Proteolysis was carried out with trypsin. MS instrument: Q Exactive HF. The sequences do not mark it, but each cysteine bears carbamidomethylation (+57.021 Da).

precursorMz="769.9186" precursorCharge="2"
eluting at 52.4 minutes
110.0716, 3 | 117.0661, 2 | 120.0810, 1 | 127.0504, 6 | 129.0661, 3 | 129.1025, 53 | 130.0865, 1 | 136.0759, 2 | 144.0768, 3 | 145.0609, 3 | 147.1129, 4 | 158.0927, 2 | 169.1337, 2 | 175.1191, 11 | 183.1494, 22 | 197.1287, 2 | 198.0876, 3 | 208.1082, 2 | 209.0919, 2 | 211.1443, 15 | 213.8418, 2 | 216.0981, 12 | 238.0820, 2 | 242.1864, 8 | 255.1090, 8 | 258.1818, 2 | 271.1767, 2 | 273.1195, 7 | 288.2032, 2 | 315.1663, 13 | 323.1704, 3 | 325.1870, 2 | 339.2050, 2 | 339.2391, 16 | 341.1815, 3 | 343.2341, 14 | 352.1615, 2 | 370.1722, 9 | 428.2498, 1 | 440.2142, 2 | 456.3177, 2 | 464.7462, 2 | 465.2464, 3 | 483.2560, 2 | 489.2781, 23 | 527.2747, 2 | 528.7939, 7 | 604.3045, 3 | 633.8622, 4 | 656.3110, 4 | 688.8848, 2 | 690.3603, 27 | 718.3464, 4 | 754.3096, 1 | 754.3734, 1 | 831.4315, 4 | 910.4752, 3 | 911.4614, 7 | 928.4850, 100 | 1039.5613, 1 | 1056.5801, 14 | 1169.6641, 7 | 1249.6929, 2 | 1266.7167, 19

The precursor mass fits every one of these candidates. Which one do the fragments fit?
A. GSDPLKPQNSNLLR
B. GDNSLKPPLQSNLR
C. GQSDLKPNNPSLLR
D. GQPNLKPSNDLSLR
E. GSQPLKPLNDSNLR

Choice E, GSQPLKPLNDSNLR. Series b and y, matched ions: 3 for A, 3 for B, 5 for C, 2 for D and 17 for E.

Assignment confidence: 0.99
Peak assignments: 117.0661 = a(2) | 127.0504 = b(2)-H2O | 145.0609 = b(2) | 158.0927 = y(1)-NH3 | 175.1191 = y(1) | 183.1494 = int. PL-CO | 198.0876 = int. SQ-H2O | 211.1443 = int. PL | 216.0981 = int. SQ | 242.1864 = int. LK | 255.1090 = b(3)-H2O | 271.1767 = y(2)-NH3 | 273.1195 = b(3) | 288.2032 = y(2) | 315.1663 = int. SNL | 325.1870 = int. PLN | 339.2050 = int. QPL | 339.2391 = int. PLK | 352.1615 = b(4)-H2O | 370.1722 = b(4) | 440.2142 = int. PLND | 464.7462 = y(8)^2 | 465.2464 = b(5)-H2O | 483.2560 = b(5) | 489.2781 = y(4) | 528.7939 = y(9)^2 | 604.3045 = y(5) | 633.8622 = y(11)^2 | 688.8848 = y(12)-H2O^2 | 718.3464 = y(6) | 831.4315 = y(7) | 910.4752 = y(8)-H2O | 911.4614 = y(8)-NH3 | 928.4850 = y(8) | 1039.5613 = y(9)-NH3 | 1056.5801 = y(9) | 1169.6641 = y(10) | 1249.6929 = y(11)-NH3 | 1266.7167 = y(11)